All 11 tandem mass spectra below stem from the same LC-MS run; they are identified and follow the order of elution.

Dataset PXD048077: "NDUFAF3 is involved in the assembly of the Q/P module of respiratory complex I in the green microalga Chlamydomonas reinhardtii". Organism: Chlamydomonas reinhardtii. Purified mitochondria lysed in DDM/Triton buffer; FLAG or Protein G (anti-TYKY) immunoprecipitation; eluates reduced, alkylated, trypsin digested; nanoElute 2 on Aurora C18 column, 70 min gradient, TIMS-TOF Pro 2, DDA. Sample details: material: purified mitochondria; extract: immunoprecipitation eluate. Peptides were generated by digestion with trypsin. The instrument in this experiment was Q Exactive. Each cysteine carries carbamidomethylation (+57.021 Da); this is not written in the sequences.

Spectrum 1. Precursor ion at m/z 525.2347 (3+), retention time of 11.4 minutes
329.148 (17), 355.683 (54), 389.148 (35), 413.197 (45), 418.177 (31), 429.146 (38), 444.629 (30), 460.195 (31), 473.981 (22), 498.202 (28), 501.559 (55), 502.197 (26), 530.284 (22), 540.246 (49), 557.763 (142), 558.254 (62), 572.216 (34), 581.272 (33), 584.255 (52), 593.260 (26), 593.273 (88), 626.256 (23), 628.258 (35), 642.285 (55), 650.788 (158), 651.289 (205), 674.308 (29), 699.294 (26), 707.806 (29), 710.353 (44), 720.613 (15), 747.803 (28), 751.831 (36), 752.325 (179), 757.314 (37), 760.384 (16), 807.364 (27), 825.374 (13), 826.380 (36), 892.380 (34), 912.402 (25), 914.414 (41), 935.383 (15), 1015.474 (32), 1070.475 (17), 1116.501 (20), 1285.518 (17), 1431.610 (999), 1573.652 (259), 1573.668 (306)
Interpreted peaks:
355.683	y5++
389.148	b4
413.197	y6++
460.195	b5
501.559	y13+++
557.763	y9++
593.273	y10++
642.285	y11-NH3++
650.788	y11++
651.289	y11++ isotope
707.806	y12-NH3++
710.353	y5
751.831	y13++
807.364	y6-H2O
825.374	y6
912.402	y7
1431.610	y12
Leading candidate: AAMDATTSDYDREK (99%)
PTMs: none
Theoretical neutral mass: 1572.6726 Da

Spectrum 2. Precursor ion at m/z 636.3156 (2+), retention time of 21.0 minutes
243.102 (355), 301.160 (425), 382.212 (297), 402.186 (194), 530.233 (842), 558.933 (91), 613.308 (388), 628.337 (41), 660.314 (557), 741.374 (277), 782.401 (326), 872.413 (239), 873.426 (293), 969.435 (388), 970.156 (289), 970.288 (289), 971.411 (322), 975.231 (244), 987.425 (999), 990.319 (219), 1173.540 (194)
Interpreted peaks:
382.212	b4-H2O
613.308	y5
741.374	y6
872.413	y7
969.435	b8
987.425	y8
Leading candidate: VGKDMQYFGAR (99%)
PTMs: none
Theoretical neutral mass: 1270.6128 Da

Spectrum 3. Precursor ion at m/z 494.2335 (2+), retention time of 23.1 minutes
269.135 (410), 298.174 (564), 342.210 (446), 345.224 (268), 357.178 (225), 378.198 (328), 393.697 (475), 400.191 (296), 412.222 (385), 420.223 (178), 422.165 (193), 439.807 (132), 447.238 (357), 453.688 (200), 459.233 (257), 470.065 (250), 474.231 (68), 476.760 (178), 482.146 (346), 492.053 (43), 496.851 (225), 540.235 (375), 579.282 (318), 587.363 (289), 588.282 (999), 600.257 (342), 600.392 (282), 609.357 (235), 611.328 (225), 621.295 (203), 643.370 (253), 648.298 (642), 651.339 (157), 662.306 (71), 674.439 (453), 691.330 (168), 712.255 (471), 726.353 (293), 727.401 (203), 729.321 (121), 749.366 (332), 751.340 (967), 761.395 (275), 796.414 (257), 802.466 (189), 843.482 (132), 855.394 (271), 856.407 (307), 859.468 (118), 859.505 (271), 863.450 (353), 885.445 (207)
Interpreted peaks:
400.191	y3
459.233	b4
588.282	b5
600.257	y5
751.340	b6
856.407	y7
Leading candidate: MKQAEYFA (95%)
PTMs: none
Theoretical neutral mass: 986.4532 Da

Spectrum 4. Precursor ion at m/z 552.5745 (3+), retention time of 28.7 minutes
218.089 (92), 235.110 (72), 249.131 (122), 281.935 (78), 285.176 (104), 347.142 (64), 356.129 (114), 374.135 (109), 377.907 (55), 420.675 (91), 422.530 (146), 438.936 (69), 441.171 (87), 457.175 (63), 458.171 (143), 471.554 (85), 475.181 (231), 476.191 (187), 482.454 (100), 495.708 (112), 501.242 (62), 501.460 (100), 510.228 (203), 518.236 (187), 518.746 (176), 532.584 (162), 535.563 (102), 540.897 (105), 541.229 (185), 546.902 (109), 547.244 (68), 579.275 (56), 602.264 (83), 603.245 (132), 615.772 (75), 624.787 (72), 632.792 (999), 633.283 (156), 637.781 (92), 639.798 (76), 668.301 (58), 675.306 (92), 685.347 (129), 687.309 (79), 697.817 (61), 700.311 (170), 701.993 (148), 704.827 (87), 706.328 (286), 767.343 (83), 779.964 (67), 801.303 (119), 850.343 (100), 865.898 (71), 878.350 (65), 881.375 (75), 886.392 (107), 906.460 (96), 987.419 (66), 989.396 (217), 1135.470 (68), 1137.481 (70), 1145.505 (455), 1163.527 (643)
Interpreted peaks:
374.135	b3-H2O
475.181	b4-H2O
501.242	int(TQRD)
518.236	y8++
546.902	parent-NH3+++
603.245	b5-H2O
632.792	y10++
697.817	y11-NH3++
706.328	y11++
989.396	b8-H2O
1145.505	y9-H2O
1163.527	y9
Leading candidate: EDFTQRDDANWMK (90%)
PTMs: none
Theoretical neutral mass: 1654.7046 Da

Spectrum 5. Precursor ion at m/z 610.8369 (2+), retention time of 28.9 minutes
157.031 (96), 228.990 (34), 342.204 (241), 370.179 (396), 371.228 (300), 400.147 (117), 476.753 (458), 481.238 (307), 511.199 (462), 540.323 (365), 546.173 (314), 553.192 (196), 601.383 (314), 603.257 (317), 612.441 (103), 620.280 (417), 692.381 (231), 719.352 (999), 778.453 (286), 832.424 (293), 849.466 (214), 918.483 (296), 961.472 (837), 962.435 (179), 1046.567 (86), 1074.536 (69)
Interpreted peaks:
342.204	int(VIE)
371.228	y3-H2O
481.238	b8++
601.383	y5
603.257	b5-NH3
620.280	b5
719.352	b6
832.424	b7
961.472	b8
1046.567	y9-H2O
Leading candidate: RYNADVIELK (90%)
PTMs: none
Theoretical neutral mass: 1219.6561 Da

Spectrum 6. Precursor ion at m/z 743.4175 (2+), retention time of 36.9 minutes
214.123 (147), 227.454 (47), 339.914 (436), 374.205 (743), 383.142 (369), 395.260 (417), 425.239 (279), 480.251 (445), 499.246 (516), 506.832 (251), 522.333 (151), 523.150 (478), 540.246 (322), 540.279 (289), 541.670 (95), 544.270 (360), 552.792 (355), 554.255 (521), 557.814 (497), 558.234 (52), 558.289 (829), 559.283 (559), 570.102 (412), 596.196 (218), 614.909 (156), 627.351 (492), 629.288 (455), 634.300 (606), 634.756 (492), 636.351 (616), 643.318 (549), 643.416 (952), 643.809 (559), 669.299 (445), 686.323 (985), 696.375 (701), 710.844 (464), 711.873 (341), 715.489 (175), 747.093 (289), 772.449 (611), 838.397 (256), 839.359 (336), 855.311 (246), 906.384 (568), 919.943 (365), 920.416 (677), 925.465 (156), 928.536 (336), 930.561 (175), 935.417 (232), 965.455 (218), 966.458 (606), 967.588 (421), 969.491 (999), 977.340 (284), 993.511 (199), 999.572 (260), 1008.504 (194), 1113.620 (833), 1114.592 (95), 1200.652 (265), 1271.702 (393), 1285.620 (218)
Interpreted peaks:
540.279	b6-H2O
558.289	b6
627.351	y14-H2O++
636.351	y14++
643.416	y7
696.375	b8-H2O
772.449	y8
928.536	y10
999.572	y11
1113.620	y12
1200.652	y13
1271.702	y14
Leading candidate: TIASNAGVEGAVIVGK (90%)
PTMs: none
Theoretical neutral mass: 1484.8199 Da

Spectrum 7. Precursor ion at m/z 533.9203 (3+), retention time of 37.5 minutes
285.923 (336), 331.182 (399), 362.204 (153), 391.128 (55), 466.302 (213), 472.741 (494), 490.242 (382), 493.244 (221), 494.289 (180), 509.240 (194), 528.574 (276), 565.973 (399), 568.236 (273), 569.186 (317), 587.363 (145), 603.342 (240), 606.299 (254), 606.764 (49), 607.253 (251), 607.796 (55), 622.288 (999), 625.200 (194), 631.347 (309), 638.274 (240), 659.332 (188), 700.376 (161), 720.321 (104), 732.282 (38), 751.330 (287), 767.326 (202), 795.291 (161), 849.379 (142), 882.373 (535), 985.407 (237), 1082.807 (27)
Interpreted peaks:
362.204	y3
493.244	y4
622.288	y5
631.347	b5
700.376	b6-H2O
751.330	y6
882.373	y7
Leading candidate: M(+15.99)KELLSMEEMNTK (98%)
PTMs: oxidation on M1
Theoretical neutral mass: 1598.7354 Da

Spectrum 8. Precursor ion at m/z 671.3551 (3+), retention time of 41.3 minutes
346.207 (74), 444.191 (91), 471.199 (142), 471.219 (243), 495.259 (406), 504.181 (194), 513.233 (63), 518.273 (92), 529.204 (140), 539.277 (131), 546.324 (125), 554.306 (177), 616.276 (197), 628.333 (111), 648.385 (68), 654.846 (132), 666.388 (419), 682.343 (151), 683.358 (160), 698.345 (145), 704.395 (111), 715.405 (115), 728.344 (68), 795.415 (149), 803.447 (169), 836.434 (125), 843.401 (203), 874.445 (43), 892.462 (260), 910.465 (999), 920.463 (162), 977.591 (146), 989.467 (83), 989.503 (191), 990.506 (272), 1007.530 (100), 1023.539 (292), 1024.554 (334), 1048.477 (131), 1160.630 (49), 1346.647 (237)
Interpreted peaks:
444.191	int(PGMSA)
495.259	y10++
546.324	y5
648.385	b6-H2O
654.846	b12++
666.388	b6
698.345	b13++
704.395	y7
874.445	y9-H2O
892.462	y9
910.465	b8
989.503	y10
1023.539	b9
1346.647	y13
Leading candidate: EVRPALEDLPGMSAEAAKK (90%)
PTMs: none
Theoretical neutral mass: 2011.0408 Da

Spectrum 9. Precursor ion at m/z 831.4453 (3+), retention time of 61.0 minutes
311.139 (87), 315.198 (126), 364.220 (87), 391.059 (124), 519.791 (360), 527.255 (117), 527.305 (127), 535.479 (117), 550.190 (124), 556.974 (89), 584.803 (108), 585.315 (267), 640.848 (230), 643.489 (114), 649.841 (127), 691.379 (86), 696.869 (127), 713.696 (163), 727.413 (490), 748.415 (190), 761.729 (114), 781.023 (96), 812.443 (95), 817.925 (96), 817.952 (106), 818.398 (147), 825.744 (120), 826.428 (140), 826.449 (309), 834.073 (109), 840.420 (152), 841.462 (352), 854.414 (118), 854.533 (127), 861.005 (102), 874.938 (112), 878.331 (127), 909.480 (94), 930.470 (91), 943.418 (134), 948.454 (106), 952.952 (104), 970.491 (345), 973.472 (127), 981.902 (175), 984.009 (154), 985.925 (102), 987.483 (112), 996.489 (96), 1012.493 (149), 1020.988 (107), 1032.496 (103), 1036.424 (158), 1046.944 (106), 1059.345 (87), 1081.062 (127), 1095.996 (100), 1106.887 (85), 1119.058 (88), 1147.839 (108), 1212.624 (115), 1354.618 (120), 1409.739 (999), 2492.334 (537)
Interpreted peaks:
315.198	y3
519.791	b9++
640.848	b11++
696.869	b12-NH3++
727.413	y7
817.925	b14-NH3++
826.428	b14++
841.462	y8
874.938	b15-NH3++
970.491	y9
1081.062	b19-NH3++
1212.624	y11
1409.739	b12
Leading candidate: LRELQQQAAELEIENPFPAPAK (90%)
PTMs: none
Theoretical neutral mass: 2491.3071 Da

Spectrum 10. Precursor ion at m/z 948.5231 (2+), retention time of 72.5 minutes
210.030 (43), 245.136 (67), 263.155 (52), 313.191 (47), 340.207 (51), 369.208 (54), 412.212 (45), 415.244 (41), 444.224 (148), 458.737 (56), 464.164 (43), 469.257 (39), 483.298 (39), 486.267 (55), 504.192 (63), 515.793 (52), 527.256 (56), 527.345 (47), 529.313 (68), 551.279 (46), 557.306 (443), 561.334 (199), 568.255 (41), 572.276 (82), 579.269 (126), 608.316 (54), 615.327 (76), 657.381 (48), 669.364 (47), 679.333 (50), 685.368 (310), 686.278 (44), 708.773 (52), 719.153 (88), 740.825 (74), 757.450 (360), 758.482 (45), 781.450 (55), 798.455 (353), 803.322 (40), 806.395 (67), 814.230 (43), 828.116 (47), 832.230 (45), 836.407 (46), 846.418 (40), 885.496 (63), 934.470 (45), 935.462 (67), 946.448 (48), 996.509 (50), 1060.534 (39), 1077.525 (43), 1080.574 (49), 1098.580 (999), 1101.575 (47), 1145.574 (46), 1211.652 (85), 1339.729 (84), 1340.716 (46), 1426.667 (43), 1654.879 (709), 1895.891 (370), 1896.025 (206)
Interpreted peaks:
444.224	int(PFAGA)
486.267	b5
529.313	a6
557.306	b6
561.334	y5
685.368	b8
757.450	y7
798.455	b9
1080.574	y10-H2O
1098.580	y10
1211.652	y11
1339.729	y13
1654.879	y16
1896.025	parent
Leading candidate: AGLPFAGALPEDPVLSSVR (90%)
PTMs: none
Theoretical neutral mass: 1895.0153 Da

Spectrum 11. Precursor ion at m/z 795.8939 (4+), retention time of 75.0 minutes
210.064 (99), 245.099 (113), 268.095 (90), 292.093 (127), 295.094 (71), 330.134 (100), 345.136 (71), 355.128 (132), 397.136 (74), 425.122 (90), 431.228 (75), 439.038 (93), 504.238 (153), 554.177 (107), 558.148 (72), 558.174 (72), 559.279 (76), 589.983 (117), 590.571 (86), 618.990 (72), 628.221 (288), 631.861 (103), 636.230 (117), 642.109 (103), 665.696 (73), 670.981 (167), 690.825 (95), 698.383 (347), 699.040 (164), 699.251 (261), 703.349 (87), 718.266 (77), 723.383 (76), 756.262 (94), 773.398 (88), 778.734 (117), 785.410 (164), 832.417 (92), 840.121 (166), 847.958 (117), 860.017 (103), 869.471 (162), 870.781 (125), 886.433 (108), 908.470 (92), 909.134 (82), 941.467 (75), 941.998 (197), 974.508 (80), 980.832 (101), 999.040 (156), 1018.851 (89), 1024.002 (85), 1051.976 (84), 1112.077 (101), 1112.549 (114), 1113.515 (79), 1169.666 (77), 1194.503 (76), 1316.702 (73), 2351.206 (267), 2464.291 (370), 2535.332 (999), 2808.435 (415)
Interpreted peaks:
345.136	a3
355.128	b3-H2O
504.238	y4
558.174	b5-NH3
628.221	b6-H2O
698.383	y18+++
699.251	b7-H2O
832.417	y7
847.958	y14++
869.471	y23+++
1169.666	y10-NH3
2351.206	y20
2464.291	y21
2535.332	y22
2808.435	y25
Leading candidate: ENESDAAIEEVLDAHLEELIKEAKEEAR (90%)
PTMs: none
Theoretical neutral mass: 3179.5470 Da